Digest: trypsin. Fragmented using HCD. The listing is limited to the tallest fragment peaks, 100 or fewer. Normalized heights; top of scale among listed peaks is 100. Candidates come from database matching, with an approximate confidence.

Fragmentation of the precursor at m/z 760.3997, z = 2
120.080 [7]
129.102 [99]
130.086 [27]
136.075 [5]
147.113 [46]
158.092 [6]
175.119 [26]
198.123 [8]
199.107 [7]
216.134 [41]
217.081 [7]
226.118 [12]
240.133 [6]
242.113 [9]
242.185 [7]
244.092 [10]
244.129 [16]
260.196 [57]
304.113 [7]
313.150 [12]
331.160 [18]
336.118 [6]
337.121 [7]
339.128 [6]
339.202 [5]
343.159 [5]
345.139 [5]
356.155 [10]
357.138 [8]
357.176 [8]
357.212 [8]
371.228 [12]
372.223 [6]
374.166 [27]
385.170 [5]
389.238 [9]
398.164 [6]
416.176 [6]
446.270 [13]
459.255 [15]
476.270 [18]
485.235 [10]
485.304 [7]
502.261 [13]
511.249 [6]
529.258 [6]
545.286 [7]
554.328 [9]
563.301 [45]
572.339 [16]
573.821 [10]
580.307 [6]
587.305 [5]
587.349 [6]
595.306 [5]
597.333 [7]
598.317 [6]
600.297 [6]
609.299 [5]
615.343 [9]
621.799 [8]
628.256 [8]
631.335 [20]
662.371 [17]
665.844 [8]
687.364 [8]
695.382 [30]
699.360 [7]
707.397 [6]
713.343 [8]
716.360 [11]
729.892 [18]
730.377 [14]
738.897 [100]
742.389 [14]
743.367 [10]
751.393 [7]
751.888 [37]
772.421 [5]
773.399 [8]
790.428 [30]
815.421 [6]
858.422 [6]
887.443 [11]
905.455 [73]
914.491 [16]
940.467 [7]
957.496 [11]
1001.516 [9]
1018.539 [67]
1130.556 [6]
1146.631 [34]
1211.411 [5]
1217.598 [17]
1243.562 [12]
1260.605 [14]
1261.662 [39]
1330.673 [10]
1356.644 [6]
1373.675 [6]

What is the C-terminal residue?
K, that is, lysine.

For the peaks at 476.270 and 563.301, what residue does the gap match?
The spacing comes out at 87.031. That corresponds to serine (S), residue mass 87.032.

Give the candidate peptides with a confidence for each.
(carb)-SKDKLDQVSSEIK, probability 0.99

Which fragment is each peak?
- 129.102: y1-H2O
- 130.086: y1-NH3
- 147.113: y1
- 216.134: int KD-CO
- 217.081: int SE
- 242.113: b2-NH3
- 242.185: y2-H2O
- 244.092: int DQ
- 244.129: int KD
- 260.196: y2
- 304.113: int SSE
- 343.159: int DQV
- 356.155: b3-H2O
- 357.138: b3-NH3
- 357.176: b6-NH3++
- 357.212: int DKL
- 371.228: y3-H2O
- 372.223: int KDK
- 374.166: b3
- 389.238: y3
- 476.270: y4
- 485.235: b4-NH3
- 485.304: int KDKL
- 502.261: b4
- 545.286: y5-H2O
- 563.301: y5
- 573.821: y10++
- 587.349: a5
- 597.333: b5-H2O
- 598.317: b5-NH3
- 615.343: b5
- 621.799: b11-H2O++
- 631.335: y11++
- 662.371: y6
- 695.382: y12++
- 713.343: b6-NH3
- 730.377: b6
- 751.393: p-H2O++
- 751.888: p-NH3++
- 772.421: y7-H2O
- 773.399: y7-NH3
- 790.428: y7
- 858.422: b7
- 887.443: y8-H2O
- 905.455: y8
- 940.467: b8-NH3
- 957.496: b8
- 1001.516: y9-NH3
- 1018.539: y9
- 1146.631: y10
- 1260.605: b11
- 1261.662: y11
- 1373.675: b12

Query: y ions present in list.
y1, y2, y3, y4, y5, y6, y7, y8, y9, y10, y11 and y12.